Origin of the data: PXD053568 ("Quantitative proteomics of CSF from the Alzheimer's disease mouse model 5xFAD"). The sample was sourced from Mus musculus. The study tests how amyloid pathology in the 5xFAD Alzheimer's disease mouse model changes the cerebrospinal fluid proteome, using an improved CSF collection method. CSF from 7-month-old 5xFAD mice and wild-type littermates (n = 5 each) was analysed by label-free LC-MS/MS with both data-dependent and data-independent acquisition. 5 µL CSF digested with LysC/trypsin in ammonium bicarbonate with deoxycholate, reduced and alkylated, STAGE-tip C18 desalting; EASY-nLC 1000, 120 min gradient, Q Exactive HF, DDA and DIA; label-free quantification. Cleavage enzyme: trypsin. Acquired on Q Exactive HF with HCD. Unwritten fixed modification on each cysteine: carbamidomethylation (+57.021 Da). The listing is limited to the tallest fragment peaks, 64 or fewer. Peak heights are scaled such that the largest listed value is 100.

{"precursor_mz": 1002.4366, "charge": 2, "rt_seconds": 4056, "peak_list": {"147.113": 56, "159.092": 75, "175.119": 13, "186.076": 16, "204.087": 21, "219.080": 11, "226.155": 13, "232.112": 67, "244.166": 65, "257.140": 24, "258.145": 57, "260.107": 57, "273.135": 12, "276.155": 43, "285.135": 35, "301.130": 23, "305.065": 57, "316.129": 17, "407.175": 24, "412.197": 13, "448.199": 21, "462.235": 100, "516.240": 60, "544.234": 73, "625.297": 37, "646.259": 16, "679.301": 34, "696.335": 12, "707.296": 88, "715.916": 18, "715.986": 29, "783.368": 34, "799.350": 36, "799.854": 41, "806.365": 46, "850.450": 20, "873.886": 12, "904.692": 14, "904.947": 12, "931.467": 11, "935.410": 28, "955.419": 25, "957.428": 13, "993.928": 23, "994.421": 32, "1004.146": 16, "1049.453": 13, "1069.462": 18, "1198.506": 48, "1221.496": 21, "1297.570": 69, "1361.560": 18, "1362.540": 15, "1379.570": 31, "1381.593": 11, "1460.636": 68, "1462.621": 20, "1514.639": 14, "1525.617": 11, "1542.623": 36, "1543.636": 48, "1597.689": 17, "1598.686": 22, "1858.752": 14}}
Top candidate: CVFHYVENGDSAYWEK
Confidence in the match: secure, 99%
Lower-ranked matches: none
Modified residues: only the fixed ones
Calculated mass: 2002.8520 Da
Mass error: +3.3 ppm
Share of listed intensity explained: 79%
Backbone bonds with an ion: 13 of 15
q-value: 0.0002
Order not shown by the fragments: C1-V2, G9-D10
Ion assignments:
mz,ion
462.235,y(3)
707.296,b(5)
159.092,imm W
544.234,b(4)
1297.570,y(11)
1460.636,y(12)
232.112,a(2)
516.240,a(4)
260.107,b(2)
258.145,y(2)-H2O
147.113,y(1)
1543.636,b(13) 13C
1198.506,y(10)
806.365,b(6)
276.155,y(2)
799.854,y(13)^2 13C
625.297,y(4)
799.350,y(13)^2
1542.623,b(13)
285.135,FH internal
679.301,a(5)
783.368,y(6)
1379.570,b(12)
935.410,b(7)
955.419,y(8)
257.140,FH-CO internal
407.175,b(3)
993.928,prec-NH3^2
301.130,HY internal
1598.686,y(13) 13C
1221.496,b(10)
448.199,FHY internal
1069.462,y(9)
1361.560,b(12)-H2O
1597.689,y(13)
316.129,WE internal
646.259,b(11)-NH3^2
1362.540,b(12)-NH3
1514.639,a(13)
1049.453,b(8)
696.335,y(5)
273.135,HY-CO internal
1525.617,b(13)-NH3